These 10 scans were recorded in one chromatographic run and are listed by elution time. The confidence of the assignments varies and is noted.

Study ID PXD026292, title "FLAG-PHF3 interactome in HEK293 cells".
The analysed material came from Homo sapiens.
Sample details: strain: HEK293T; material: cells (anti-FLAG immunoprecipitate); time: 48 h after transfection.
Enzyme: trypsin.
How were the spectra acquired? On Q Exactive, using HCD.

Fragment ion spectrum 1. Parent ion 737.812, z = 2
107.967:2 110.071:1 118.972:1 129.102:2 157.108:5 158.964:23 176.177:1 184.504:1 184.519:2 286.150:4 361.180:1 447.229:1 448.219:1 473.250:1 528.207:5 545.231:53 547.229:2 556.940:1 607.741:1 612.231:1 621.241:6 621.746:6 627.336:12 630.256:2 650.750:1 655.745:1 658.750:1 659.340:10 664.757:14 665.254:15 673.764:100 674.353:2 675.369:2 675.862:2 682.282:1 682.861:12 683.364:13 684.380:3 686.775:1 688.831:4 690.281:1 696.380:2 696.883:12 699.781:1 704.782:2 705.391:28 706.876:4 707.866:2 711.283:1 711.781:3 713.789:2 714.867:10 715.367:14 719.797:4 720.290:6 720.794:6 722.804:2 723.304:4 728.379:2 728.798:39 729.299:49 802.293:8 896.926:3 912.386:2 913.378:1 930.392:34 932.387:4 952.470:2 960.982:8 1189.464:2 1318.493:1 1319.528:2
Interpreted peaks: {"930.392": "y(8)", "1189.464": "y(11) +GSD", "1318.493": "y(12) +E", "286.150": "b(2) +RE", "545.231": "b(5) +GSD", "682.282": "b(6) +H", "621.241": "b(11)++", "664.757": "b(12)++ +S", "129.102": "y(1)-H2O", "912.386": "y(8)-H2O", "913.378": "y(8)-NH3", "650.750": "y(12)-H2O++", "528.207": "b(5)-NH3", "665.254": "b(6)-NH3", "612.231": "b(11)-H2O++", "655.745": "b(12)-H2O++", "728.798": "parent-H2O++", "729.299": "parent-NH3++", "110.071": "Imm-H", "621.746": "b(11)++ M+1"}
Interpretation: REGSDHSSSFESK, carrying a sodium ion in place of a proton (+21.982 Da) at an undetermined site (probable, 90%)
From protein: PHD finger protein 3 (PHF3, Q92576)
Protein's organism: Homo sapiens

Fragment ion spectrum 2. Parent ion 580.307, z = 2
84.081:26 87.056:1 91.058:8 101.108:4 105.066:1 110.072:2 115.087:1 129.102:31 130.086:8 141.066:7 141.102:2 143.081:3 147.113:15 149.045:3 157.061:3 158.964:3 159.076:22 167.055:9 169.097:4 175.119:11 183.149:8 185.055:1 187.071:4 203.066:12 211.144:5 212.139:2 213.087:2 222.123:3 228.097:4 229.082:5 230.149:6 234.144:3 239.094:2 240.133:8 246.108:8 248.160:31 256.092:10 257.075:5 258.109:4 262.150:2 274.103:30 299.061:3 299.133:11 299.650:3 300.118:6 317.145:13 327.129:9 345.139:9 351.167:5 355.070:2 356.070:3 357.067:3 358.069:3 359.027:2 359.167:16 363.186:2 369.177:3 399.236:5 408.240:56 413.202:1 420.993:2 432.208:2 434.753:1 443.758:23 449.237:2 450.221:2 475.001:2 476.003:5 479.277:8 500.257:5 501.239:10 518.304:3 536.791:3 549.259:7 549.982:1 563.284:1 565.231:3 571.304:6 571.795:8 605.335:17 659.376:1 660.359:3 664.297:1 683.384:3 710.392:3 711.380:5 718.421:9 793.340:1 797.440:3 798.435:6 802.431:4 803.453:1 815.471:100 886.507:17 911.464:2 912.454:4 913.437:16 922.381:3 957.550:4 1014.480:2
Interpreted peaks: {"147.113": "y(1) +K", "248.160": "y(2) +T", "363.186": "y(3) +N[Deamidated]", "450.221": "y(4) +S", "660.359": "y(6) +PL", "802.431": "y(8) +AA", "500.257": "b(5)", "710.392": "b(7) +PL", "912.454": "b(9) +SN[Deamidated]", "129.102": "y(1)-H2O", "130.086": "y(1)-NH3", "230.149": "y(2)-H2O", "432.208": "y(4)-H2O", "571.304": "parent-H2O++", "571.795": "parent-NH3++", "84.081": "Imm-K-NH3", "87.056": "Imm-N", "101.108": "Imm-K"}
Interpretation: RSNAAPLSN[Deamidated]TK (favoured, 70%) or RSN[Deamidated]AAPLSNTK (outside chance, 15%)
From protein: PHD finger protein 3 (PHF3, Q92576)
Protein's organism: Homo sapiens

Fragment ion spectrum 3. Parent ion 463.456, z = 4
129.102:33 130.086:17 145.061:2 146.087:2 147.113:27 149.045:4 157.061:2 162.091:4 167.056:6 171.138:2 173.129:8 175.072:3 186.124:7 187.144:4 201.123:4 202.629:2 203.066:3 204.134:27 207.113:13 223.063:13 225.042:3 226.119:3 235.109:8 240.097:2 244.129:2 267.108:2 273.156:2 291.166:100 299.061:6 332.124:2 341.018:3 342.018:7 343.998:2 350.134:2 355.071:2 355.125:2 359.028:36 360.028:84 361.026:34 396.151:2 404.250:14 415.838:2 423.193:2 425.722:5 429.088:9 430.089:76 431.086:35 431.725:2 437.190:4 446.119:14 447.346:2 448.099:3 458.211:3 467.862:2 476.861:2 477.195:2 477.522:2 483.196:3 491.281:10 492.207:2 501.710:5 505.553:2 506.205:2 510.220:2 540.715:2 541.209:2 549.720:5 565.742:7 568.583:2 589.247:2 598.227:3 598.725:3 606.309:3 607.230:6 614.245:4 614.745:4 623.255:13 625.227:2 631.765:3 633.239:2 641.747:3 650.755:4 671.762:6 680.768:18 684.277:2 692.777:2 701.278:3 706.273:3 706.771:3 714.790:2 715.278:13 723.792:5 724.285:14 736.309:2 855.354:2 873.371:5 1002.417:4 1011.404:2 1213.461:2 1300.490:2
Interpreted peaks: {"147.113": "y(1) +K", "204.134": "y(2) +G", "291.166": "y(3) +S", "146.087": "y(3)++", "404.250": "y(4) +I", "202.629": "y(4)++", "491.281": "y(5) +S", "606.309": "y(6) +D", "568.583": "y(15)+++", "235.109": "b(2) +FS", "350.134": "b(3) +D", "736.309": "b(6) +KEE", "873.371": "b(7) +H", "437.190": "b(7)++", "1002.417": "b(8) +E", "501.710": "b(8)++", "565.742": "b(9)++ +Q", "623.255": "b(10)++ +N[Deamidated]", "415.838": "b(10)+++", "680.768": "b(11)++ +D", "724.285": "b(12)++ +S", "483.196": "b(12)+++", "129.102": "y(1)-H2O", "130.086": "y(1)-NH3", "186.124": "y(2)-H2O", "273.156": "y(3)-H2O", "332.124": "b(3)-H2O", "855.354": "b(7)-H2O", "614.245": "b(10)-H2O++", "614.745": "b(10)-NH3++", "671.762": "b(11)-H2O++", "715.278": "b(12)-H2O++", "207.113": "a(2)", "396.151": "int EEH"}
Interpretation: FSDKEEHEQN[Deamidated]DSISGK (probable, 95%)
Calculated mass: 1849.7966 Da
Intensity explained: 44%
From protein: PHD finger protein 3 (PHF3, Q92576)
Protein's organism: Homo sapiens
Order not fixed by the main ion series: K4-E6

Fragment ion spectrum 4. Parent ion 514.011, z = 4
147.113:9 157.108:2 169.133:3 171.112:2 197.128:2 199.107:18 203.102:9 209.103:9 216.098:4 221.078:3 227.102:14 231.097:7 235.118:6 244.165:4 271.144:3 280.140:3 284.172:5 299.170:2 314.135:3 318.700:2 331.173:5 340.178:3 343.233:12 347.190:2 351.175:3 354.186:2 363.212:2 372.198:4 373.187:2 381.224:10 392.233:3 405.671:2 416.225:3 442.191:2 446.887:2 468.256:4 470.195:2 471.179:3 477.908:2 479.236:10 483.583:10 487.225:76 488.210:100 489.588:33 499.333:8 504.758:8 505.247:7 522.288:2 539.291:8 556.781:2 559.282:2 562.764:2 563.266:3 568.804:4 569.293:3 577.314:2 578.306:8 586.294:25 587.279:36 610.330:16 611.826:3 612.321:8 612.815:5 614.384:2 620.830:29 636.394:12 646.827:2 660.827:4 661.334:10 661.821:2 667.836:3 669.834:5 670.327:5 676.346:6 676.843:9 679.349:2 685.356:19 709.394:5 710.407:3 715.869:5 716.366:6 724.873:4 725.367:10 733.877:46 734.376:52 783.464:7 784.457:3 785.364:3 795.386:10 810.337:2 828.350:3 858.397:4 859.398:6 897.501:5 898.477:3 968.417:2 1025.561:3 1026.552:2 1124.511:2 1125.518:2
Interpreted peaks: {"147.113": "y(1) +K", "343.233": "y(3) +PV", "499.333": "y(4) +R", "636.394": "y(5) +H", "318.700": "y(5)++", "783.464": "y(6) +F", "392.233": "y(6)++", "897.501": "y(7) +N", "1025.561": "y(8) +Q", "577.314": "y(9)++ +Q", "620.830": "y(10)++ +S", "685.356": "y(11)++ +E", "733.877": "y(12)++ +P", "489.588": "y(12)+++", "373.187": "b(3) +RN[Deamidated]T", "488.210": "b(4) +D", "587.279": "b(5) +V", "568.804": "y(9)-NH3++", "611.826": "y(10)-H2O++", "612.321": "y(10)-NH3++", "676.346": "y(11)-H2O++", "676.843": "y(11)-NH3++", "724.873": "y(12)-H2O++", "725.367": "y(12)-NH3++", "470.195": "b(4)-H2O", "471.179": "b(4)-NH3", "442.191": "b(8)-NH3++", "559.282": "a(5)", "169.133": "int VP-CO", "197.128": "int VP", "199.107": "int PE-CO", "216.098": "int SQ", "227.102": "int PE", "314.135": "int PES", "734.376": "y(12)++ M+1"}
Interpretation: RN[Deamidated]TDVPESQQNFHRPVK (favoured, 70%)

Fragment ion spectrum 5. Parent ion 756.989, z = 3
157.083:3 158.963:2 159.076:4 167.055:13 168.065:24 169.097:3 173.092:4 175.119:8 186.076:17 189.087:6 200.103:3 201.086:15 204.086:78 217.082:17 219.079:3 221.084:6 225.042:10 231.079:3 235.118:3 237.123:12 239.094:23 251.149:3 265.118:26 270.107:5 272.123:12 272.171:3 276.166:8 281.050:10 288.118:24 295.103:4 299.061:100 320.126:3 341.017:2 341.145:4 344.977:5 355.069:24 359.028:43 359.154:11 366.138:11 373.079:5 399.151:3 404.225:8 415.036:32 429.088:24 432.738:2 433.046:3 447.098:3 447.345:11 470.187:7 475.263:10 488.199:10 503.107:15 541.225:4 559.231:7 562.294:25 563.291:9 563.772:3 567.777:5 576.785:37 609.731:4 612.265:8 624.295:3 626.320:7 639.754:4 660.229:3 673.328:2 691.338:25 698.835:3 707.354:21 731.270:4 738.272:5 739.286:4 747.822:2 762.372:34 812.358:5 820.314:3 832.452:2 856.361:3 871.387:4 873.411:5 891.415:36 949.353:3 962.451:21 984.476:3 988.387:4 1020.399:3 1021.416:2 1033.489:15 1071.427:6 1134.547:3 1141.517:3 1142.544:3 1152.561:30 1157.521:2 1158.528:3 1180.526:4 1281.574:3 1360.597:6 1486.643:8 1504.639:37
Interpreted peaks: {"175.119": "y(1) +R", "276.166": "y(2) +T", "404.225": "y(3) +Q", "475.263": "y(4) +A", "562.294": "y(5) +S", "691.338": "y(6) +E", "762.372": "y(7) +A", "891.415": "y(8) +E", "962.451": "y(9) +A", "1033.489": "y(10) +A", "1180.526": "y(11) +M[Oxidation]", "1281.574": "y(12) +T", "217.082": "b(2) +SE", "288.118": "b(3) +A", "359.154": "b(4) +A", "488.199": "b(5) +E", "559.231": "b(6) +A", "988.387": "b(11)", "673.328": "y(6)-H2O", "873.411": "y(8)-H2O", "270.107": "b(3)-H2O", "341.145": "b(4)-H2O", "470.187": "b(5)-H2O", "541.225": "b(6)-H2O", "1071.427": "b(12)-H2O", "189.087": "a(2)", "272.123": "int EAA", "320.126": "int TM[Oxidation]A"}
Interpretation: SEAAEAGN[Deamidated]GAETM[Oxidation]AAEAESAQTR (probable, 95%)
Calculated mass: 2267.9448 Da
Intensity explained: 29%
From protein: A-kinase anchor protein 8 (AKAP8, O43823)
Protein's organism: Homo sapiens
Order not fixed by the main ion series: S1-E2, G7-E11

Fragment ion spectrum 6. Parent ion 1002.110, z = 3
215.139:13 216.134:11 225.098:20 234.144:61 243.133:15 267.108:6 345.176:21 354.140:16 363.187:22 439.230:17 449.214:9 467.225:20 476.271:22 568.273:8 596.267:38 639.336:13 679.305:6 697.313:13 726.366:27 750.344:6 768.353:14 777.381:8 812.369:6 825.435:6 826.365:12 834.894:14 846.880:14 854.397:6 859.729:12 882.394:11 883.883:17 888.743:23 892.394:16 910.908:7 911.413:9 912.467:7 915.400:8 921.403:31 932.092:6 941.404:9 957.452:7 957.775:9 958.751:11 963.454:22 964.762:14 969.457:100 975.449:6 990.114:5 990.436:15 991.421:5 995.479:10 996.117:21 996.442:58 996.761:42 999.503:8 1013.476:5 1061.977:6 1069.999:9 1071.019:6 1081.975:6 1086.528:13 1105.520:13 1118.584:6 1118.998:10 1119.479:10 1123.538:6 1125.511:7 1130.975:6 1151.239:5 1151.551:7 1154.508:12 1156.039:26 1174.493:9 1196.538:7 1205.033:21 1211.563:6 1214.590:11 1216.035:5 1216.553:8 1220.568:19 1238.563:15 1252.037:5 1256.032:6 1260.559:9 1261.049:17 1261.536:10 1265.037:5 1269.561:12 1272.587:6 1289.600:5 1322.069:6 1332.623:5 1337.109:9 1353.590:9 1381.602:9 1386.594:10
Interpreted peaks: {"234.144": "y(2) +SK", "363.187": "y(3) +E", "476.271": "y(4) +L", "639.336": "y(5) +Y", "726.366": "y(6) +S", "825.435": "y(7) +V", "912.467": "y(8) +S", "999.503": "y(9) +S", "1086.528": "y(10) +S", "1214.590": "y(11) +Q", "826.365": "y(14)++ +RNS[Phospho]", "883.883": "y(15)++ +D", "941.404": "y(16)++ +D", "1061.977": "y(18)++ +LQ", "1118.998": "y(19)++ +N", "1154.508": "y(20)++ +A", "1205.033": "y(21)++ +T", "1269.561": "y(22)++ +E", "892.394": "y(23)+++ +H", "921.403": "y(24)+++ +S", "243.133": "b(2) +IE", "467.225": "b(4) +SH", "596.267": "b(5) +E", "697.313": "b(6) +T", "768.353": "b(7) +A", "882.394": "b(8) +N", "995.479": "b(9) +L", "1123.538": "b(10) +Q", "1238.563": "b(11) +D", "1353.590": "b(12) +D", "812.369": "b(14)++ +RN", "1265.037": "b(22)++", "216.134": "y(2)-H2O", "345.176": "y(3)-H2O", "777.381": "y(14)-H3PO4++", "834.894": "y(15)-H3PO4++", "1069.999": "y(19)-H3PO4++", "1156.039": "y(21)-H3PO4++", "1260.559": "y(22)-H2O++", "1261.049": "y(22)-NH3++", "449.214": "b(4)-H2O", "679.305": "b(6)-H2O", "750.344": "b(7)-H2O", "1105.520": "b(10)-H2O", "846.880": "b(15)-H3PO4++", "910.908": "b(16)-H3PO4++", "1130.975": "b(20)-H2O++", "1174.493": "b(21)-H2O++", "1216.035": "b(22)-H3PO4++", "1256.032": "b(22)-H2O++", "1272.587": "b(23)-H3PO4++", "1337.109": "b(24)-H3PO4++", "215.139": "a(2)", "439.230": "a(4)", "568.273": "a(5)", "854.397": "a(8)", "969.457": "parent-H3PO4+++", "996.442": "parent-NH3+++", "225.098": "int SH", "267.108": "int HE", "354.140": "int ESH", "911.413": "b(16)-H3PO4++ M+1"}
Interpretation: IESHETANLQDDRNS[Phospho]QSSSVSYLESK (secure, 98%)
Calculated mass: 3003.3095 Da
Intensity explained: 74%
From protein: PHD finger protein 3 (PHF3, Q92576)
Protein's organism: Homo sapiens
Order not fixed by the main ion series: I1-E2, R13-N14, S25-K26

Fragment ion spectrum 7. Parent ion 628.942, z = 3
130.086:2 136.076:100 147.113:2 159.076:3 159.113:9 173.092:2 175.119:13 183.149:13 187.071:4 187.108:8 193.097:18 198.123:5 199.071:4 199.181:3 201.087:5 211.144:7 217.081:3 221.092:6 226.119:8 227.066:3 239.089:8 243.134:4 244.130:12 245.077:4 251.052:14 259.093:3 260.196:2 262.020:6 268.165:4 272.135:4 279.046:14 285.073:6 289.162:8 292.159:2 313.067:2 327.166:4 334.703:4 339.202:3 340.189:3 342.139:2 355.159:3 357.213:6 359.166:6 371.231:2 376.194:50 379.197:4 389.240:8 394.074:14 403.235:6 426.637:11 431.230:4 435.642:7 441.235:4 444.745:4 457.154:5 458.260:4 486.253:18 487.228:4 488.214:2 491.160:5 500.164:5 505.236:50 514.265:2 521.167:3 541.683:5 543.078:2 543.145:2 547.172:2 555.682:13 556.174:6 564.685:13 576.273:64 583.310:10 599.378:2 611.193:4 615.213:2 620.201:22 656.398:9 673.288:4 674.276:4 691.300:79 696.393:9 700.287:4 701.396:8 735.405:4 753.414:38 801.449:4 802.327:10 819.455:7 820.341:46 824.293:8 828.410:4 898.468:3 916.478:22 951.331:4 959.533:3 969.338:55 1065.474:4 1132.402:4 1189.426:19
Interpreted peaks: {"175.119": "y(1) +R", "289.162": "y(2) +N", "376.194": "y(3) +S", "505.236": "y(4) +E", "576.273": "y(5) +A", "691.300": "y(6) +D", "820.341": "y(7) +E", "969.338": "y(8) +C[Methylthio]", "1132.402": "y(9) +Y", "1189.426": "y(10) +G", "700.287": "y(12)++ +PL", "244.130": "b(2) +N[Deamidated]K", "357.213": "b(3) +I", "486.253": "b(4) +E", "583.310": "b(5) +P", "292.159": "b(5)++", "696.393": "b(6) +L", "753.414": "b(7) +G", "916.478": "b(8) +Y", "1065.474": "b(9) +C[Methylthio]", "272.135": "y(2)-NH3", "359.166": "y(3)-NH3", "487.228": "y(4)-H2O", "488.214": "y(4)-NH3", "673.288": "y(6)-H2O", "674.276": "y(6)-NH3", "802.327": "y(7)-H2O", "951.331": "y(8)-H2O", "226.119": "b(2)-H2O", "339.202": "b(3)-H2O", "340.189": "b(3)-NH3", "735.405": "b(7)-H2O", "898.468": "b(8)-H2O", "458.260": "a(4)", "159.076": "int DA-CO", "173.092": "int AE-CO", "183.149": "int PL-CO", "187.071": "int DA", "193.097": "int GY-CO", "199.071": "int ES-H2O", "201.087": "int AE", "211.144": "int PL", "217.081": "int ES", "221.092": "int GY", "227.066": "int ED-H2O", "243.134": "int IE", "245.077": "int ED", "251.052": "int C[Methylthio]E-CO", "268.165": "int PLG", "279.046": "int C[Methylthio]E", "285.073": "int YC[Methylthio]-CO", "313.067": "int YC[Methylthio]", "371.231": "int KIE", "394.074": "int C[Methylthio]ED", "431.230": "int PLGY", "136.076": "Imm-Y"}
Interpretation: N[Deamidated]KIEPLGYC[Methylthio]EDAESNR (secure, 99%)
Calculated mass: 1883.8030 Da
Intensity explained: 77%
From protein: PHD finger protein 3 (PHF3, Q92576)
Protein's organism: Homo sapiens
Order not fixed by the main ion series: N1-K2

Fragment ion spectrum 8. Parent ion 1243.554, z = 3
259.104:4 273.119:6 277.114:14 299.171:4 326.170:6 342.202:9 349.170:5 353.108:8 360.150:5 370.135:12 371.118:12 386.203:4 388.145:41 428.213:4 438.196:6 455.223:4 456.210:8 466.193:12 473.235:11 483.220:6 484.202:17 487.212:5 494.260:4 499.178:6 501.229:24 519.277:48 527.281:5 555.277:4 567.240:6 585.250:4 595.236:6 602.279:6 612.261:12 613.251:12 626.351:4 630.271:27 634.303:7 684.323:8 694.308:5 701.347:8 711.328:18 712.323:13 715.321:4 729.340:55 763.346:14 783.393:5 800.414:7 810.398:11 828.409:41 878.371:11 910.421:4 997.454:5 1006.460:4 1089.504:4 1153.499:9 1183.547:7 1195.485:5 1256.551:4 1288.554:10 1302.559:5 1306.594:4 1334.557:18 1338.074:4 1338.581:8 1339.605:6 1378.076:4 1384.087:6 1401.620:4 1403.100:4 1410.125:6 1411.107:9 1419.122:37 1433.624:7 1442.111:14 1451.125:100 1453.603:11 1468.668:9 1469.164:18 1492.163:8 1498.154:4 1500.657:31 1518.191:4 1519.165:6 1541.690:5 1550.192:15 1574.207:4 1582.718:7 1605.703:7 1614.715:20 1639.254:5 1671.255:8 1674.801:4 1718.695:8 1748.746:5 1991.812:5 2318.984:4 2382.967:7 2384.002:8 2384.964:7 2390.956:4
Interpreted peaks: {"349.170": "y(3) +DSK", "519.277": "y(5) +GL", "634.303": "y(6) +D", "763.346": "y(7) +E", "878.371": "y(8) +D", "1006.460": "y(9) +K", "1153.499": "y(10) +M[Oxidation]", "1718.695": "y(15)", "1991.812": "y(18) +SSV", "1195.485": "y(22)++", "1338.074": "y(25)++ +VSV", "1451.125": "y(27)++ +PE", "1500.657": "y(28)++ +V", "1550.192": "y(29)++ +V", "1614.715": "y(30)++ +E", "1671.255": "y(31)++ +I", "259.104": "b(3) +NSG", "388.145": "b(4) +Q[Deamidated]", "501.229": "b(5) +I", "630.271": "b(6) +E", "729.340": "b(7) +V", "828.409": "b(8) +V", "1605.703": "b(30)++", "1089.504": "y(10)-CH4SO", "1419.122": "y(27)-CH4SO++", "1442.111": "y(27)-H2O++", "1518.191": "y(29)-CH4SO++", "1541.690": "y(29)-NH3++", "1582.718": "y(30)-CH4SO++", "1639.254": "y(31)-CH4SO++", "370.135": "b(4)-H2O", "371.118": "b(4)-NH3", "483.220": "b(5)-H2O", "484.202": "b(5)-NH3", "612.261": "b(6)-H2O", "613.251": "b(6)-NH3", "711.328": "b(7)-H2O", "810.398": "b(8)-H2O", "360.150": "a(4)", "473.235": "a(5)", "602.279": "a(6)", "701.347": "a(7)", "800.414": "a(8)", "326.170": "int VPE", "342.202": "int IEV", "1338.581": "y(25)++ M+1"}
Interpretation: NSGQ[Deamidated]IEVVPEVSVSSSHSSVSSC[Methylthio]LEM[Oxidation]KDEDGLDSK (uncertain, 55%) or N[Deamidated]SGQIEVVPEVSVSSSHSSVSSC[Methylthio]LEM[Oxidation]KDEDGLDSK (uncertain, 45%)
From protein: PHD finger protein 3 (PHF3, Q92576)
Protein's organism: Homo sapiens

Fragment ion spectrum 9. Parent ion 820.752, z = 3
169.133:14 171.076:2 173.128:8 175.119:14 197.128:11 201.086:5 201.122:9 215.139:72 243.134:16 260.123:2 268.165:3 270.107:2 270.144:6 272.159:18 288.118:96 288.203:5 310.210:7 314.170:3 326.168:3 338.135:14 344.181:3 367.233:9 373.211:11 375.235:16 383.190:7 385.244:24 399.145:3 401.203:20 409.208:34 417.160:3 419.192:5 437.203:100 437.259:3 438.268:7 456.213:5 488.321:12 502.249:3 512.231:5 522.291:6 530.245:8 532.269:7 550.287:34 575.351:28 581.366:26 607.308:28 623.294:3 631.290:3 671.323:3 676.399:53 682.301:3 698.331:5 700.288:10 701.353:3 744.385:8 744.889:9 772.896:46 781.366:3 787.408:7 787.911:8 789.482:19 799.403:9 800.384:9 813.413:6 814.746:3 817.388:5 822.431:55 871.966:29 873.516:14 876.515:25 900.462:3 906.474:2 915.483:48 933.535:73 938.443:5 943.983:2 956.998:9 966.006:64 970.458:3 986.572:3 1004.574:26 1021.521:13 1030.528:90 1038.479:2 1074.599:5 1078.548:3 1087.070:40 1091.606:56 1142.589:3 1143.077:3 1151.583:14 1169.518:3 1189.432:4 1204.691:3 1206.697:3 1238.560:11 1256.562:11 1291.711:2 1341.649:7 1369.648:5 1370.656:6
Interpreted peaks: nothing assigned
Interpretation: not identified

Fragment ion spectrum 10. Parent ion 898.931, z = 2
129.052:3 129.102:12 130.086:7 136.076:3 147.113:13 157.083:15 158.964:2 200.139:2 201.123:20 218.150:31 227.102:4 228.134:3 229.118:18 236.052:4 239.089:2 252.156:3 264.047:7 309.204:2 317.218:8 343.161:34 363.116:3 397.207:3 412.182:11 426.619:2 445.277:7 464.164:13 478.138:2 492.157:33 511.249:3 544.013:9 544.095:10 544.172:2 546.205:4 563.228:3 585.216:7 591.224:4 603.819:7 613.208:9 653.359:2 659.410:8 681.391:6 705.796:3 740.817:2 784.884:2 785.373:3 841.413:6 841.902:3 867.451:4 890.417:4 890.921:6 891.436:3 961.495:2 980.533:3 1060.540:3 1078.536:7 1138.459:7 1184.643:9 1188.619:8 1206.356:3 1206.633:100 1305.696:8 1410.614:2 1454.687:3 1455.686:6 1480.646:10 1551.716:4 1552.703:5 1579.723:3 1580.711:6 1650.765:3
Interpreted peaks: {"147.113": "y(1) +K", "218.150": "y(2) +A", "317.218": "y(3) +V", "445.277": "y(5) +GA", "659.410": "y(7) +TL", "867.451": "y(9) +AD[Cation:Na]", "980.533": "y(10) +I", "1206.633": "y(12) +PE", "603.819": "y(12)++", "1305.696": "y(13) +V", "653.359": "y(13)++", "1454.687": "y(14) +C[Methylthio]", "784.884": "y(15)++ +N", "841.413": "y(16)++ +L", "229.118": "b(2) +DL", "343.161": "b(3) +N", "492.157": "b(4) +C[Methylthio]", "591.224": "b(5) +V", "1138.459": "b(10)", "1480.646": "b(14)", "1579.723": "b(15) +V", "1650.765": "b(16) +A", "129.102": "y(1)-H2O", "130.086": "y(1)-NH3", "200.139": "y(2)-H2O", "1188.619": "y(12)-H2O", "1551.716": "y(15)-NH3", "201.123": "a(2)", "464.164": "a(4)", "563.228": "a(5)", "890.417": "parent-NH3++", "227.102": "int PE", "228.134": "int LN", "236.052": "int NC[Methylthio]-CO", "264.047": "int NC[Methylthio]", "363.116": "int NC[Methylthio]V", "890.921": "parent-NH3++ M+1"}
Interpretation: DLNC[Methylthio]VPEIADTLGAVAK with a sodium ion in place of a proton (+21.982 Da); the site is not settled (probable, 90%)
From protein: Protein arginine N-methyltransferase 5 (PRMT5, O14744)
Protein's organism: Homo sapiens